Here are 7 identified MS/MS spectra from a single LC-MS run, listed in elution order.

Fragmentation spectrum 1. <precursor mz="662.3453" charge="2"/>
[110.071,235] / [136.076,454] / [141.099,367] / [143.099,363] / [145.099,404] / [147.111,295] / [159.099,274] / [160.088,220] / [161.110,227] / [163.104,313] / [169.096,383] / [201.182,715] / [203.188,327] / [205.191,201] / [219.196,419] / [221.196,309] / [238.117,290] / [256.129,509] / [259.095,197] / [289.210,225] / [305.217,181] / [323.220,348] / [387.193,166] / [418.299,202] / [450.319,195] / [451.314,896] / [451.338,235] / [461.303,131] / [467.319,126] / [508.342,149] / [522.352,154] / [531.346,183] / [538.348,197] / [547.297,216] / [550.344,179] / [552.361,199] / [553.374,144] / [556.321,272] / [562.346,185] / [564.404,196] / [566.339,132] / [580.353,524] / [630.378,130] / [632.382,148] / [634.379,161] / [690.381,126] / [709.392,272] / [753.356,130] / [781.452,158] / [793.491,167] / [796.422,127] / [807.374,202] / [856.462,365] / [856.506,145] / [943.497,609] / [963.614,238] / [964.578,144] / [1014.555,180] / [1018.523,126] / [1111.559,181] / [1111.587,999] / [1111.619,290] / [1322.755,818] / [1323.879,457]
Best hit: (ac)-AVPASFEEK(itraq8), 0.99
Explained intensity: 27%
Fragment assignments: y7 = 1111.587 | y1 = 451.314 | y5 = 943.497 | y2 = 580.353 | int(PAS) = 256.129 | y4 = 856.462 | int(PAS-H2O) = 238.117 | y3 = 709.392 | y7-H2O^2+ = 547.297 | y2-H2O = 562.346

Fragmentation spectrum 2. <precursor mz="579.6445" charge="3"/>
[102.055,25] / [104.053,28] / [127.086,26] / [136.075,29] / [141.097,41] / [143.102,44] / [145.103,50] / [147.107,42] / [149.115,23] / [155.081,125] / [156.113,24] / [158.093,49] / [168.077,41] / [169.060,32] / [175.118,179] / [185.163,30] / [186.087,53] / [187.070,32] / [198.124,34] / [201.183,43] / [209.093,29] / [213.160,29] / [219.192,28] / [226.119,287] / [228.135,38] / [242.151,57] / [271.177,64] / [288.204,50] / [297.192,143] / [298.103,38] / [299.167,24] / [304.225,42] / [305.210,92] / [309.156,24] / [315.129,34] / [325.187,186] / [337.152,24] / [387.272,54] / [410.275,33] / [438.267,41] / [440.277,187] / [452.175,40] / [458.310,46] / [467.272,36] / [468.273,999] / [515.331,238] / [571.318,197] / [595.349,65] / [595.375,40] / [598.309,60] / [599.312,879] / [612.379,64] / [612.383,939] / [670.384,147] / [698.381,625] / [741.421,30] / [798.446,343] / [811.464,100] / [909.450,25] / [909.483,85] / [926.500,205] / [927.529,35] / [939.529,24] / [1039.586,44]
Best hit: (itraq8)-YMVIQGEPGAVIR, 0.99
Explained intensity: 87%
Fragment assignments: b1 = 468.273 | y6 = 612.383 | b2 = 599.312 | b3 = 698.381 | y8 = 798.446 | int(PGA) = 226.119 | y5 = 515.331 | y9 = 926.500 | a2 = 571.318 | a1 = 440.277 | int(PGAV) = 325.187 | y1 = 175.118 | a3 = 670.384 | int(PG) = 155.081 | b4 = 811.464 | cleaved tag = 305.210 | y9-NH3 = 909.483 | y6-NH3 = 595.349 | y2-NH3 = 271.177 | int(IQ) = 242.151 | y3 = 387.272 | int(QG) = 186.087 | y2 = 288.204 | y1-NH3 = 158.093 | y4 = 458.310 | y10 = 1039.586 | int(PGAVI) = 438.267 | int(GAV) = 228.135 | int(QGE) = 315.129 | int(GE-H2O) = 169.060 | int(GE) = 187.070 | int(VI-CO) = 185.163 | y7 = 741.421 | Y immonium = 136.075 | int(VI) = 213.160 | M immonium = 104.053 | int(PG-CO) = 127.086 | E immonium = 102.055 | b5 = 939.529

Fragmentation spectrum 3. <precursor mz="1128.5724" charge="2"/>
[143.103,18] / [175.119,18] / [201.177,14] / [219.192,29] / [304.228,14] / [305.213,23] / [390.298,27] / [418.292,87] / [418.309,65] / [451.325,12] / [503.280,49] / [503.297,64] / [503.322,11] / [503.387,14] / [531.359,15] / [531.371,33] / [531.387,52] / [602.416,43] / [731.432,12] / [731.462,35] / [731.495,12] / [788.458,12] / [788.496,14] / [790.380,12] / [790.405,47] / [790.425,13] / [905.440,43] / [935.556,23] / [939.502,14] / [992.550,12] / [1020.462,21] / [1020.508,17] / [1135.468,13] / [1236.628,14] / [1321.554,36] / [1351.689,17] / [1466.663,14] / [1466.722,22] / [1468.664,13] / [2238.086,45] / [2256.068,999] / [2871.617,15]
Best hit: (itraq8)-LIAEGFGEDDDATDSQLR, 0.99
Explained intensity: 30%; Protein's organism: Arachis hypogaea
Fragment assignments: b1 = 418.292 | y4 = 503.297 | b2 = 531.387 | y7 = 790.405 | b3 = 602.416 | y8 = 905.440 | y12 = 1321.554 | b4 = 731.462 | a1 = 390.298 | b6 = 935.556 | cleaved tag = 305.213 | b11 = 1466.722 | y9 = 1020.462 | y1 = 175.119 | b10 = 1351.689 | b5 = 788.496 | b9 = 1236.628 | a2 = 503.387 | y10 = 1135.468

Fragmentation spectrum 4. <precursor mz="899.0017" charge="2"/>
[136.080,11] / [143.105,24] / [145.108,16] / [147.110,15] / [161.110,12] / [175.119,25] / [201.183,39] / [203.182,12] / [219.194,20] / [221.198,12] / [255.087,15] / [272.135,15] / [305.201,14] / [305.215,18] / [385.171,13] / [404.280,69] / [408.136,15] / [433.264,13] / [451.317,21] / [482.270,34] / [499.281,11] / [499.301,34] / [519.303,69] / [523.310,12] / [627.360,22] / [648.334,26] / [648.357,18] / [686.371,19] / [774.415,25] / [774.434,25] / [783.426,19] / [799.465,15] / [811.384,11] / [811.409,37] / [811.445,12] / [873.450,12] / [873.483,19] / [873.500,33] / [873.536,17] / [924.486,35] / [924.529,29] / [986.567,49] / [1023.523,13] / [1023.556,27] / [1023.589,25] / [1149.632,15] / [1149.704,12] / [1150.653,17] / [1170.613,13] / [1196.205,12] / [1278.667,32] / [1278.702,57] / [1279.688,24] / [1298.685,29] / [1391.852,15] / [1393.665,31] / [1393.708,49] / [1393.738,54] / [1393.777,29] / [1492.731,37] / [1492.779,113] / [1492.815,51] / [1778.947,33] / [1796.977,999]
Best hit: (itraq8)-VDEYIVFQPLNR, 0.99
Explained intensity: 62%
Fragment assignments: p = 1796.977 | b1 = 404.280 | b2 = 519.303 | y11 = 1393.708 | y8 = 986.567 | b4 = 811.409 | b5 = 924.486 | y4-NH3 = 482.270 | y4 = 499.301 | y7 = 873.500 | y10 = 1278.667 | b8 = 1298.685 | b6 = 1023.556 | y1 = 175.119 | y6 = 774.434 | y5 = 627.360 | b3 = 648.357 | int(DEY) = 408.136 | y9 = 1149.632 | y2-NH3 = 272.135 | b7 = 1170.613

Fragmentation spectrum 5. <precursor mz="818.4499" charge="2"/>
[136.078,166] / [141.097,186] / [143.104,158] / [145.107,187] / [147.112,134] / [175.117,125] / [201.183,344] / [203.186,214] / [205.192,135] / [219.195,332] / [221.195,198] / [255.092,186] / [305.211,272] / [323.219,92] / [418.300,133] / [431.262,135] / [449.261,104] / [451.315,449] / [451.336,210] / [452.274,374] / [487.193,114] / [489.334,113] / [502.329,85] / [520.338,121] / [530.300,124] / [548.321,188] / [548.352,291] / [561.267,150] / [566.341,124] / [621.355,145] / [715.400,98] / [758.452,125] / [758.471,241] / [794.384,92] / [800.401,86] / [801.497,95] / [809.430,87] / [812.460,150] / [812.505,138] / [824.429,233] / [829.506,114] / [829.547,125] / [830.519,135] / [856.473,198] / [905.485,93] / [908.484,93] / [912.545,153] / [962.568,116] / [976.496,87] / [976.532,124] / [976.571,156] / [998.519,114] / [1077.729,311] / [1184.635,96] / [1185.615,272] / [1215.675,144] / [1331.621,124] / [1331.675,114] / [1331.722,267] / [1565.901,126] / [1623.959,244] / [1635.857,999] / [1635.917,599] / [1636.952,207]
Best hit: (itraq8)-FWADFVDK(itraq8), 0.90
Explained intensity: 15%
Fragment assignments: y1 = 451.315 | b1 = 452.274 | cleaved tag = 305.211 | b4 = 824.429 | y2-H2O = 548.321 | y2 = 566.341 | y7 = 1184.635 | p-H2O^2+ = 809.430

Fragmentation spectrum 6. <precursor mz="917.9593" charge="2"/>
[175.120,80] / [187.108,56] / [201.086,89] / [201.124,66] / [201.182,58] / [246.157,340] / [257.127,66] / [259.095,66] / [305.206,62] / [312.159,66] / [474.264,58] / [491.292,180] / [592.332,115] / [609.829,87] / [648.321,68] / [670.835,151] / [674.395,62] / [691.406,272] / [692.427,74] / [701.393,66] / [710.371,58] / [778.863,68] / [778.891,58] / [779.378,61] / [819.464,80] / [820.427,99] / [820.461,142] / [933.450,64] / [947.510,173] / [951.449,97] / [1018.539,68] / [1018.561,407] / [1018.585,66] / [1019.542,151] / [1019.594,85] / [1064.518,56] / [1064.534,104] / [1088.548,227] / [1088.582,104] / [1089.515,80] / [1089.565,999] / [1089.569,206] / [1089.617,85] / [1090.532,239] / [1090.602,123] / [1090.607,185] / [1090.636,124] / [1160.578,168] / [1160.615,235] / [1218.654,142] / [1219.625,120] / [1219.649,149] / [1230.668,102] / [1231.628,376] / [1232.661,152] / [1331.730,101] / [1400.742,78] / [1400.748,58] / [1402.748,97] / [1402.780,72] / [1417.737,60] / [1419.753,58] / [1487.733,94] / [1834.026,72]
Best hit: (itraq8)-YQHSMLFEFSIE, 0.90
Explained intensity: 6%
Fragment assignments: b8^2+ = 670.835 | b4 = 820.427 | b9 = 1487.733 | b5-H2O = 933.450 | b10-NH3^2+ = 779.378
Probably co-isolated: (itraq8)-WTVQQAAELSVAAPTIESSLDAR [z=3] - y1 = 175.120 | y2 = 246.157 | y4 = 474.264 | b3 = 691.406 | b4 = 819.464 | b6 = 1018.561 | b9 = 1331.730

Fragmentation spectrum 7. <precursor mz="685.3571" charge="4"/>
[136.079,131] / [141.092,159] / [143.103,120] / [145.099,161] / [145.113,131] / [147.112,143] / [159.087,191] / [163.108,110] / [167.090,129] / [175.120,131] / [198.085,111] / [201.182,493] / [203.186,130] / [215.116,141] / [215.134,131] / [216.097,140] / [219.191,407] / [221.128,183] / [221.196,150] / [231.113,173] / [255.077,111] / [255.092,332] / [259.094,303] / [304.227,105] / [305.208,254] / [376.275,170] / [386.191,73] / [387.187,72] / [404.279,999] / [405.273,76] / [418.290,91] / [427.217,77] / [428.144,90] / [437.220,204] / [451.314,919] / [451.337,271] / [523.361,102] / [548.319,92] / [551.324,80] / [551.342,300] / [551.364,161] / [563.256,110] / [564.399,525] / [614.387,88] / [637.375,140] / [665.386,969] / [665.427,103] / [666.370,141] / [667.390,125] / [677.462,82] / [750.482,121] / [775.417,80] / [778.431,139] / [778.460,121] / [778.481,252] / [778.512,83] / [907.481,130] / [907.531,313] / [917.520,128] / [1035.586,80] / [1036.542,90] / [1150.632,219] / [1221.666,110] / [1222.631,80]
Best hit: (itraq8)-VFNLEEGGAFTFSGADDLLK(itraq8), 0.99
Explained intensity: 42%
Fragment assignments: b1 = 404.279 | b3 = 665.386 | y1 = 451.314 | y2 = 564.399 | b5 = 907.531 | b2 = 551.342 | cleaved tag = 305.208 | b4 = 778.481 | int(SGA) = 216.097 | y15-H2O^2+ = 907.481 | int(SGA-H2O) = 198.085 | b9 = 1221.666 | a2 = 523.361 | b6 = 1036.542 | y7 = 1035.586

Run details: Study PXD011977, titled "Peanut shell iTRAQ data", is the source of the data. Sample species: Arachis hypogaea. Conditions of this sample: run type: fraction series; material: shell; extract: high-pH reversed-phase peptide fraction; itraq channels: mixed treatment conditions. Cleavage enzyme: trypsin. Run on TripleTOF 5600.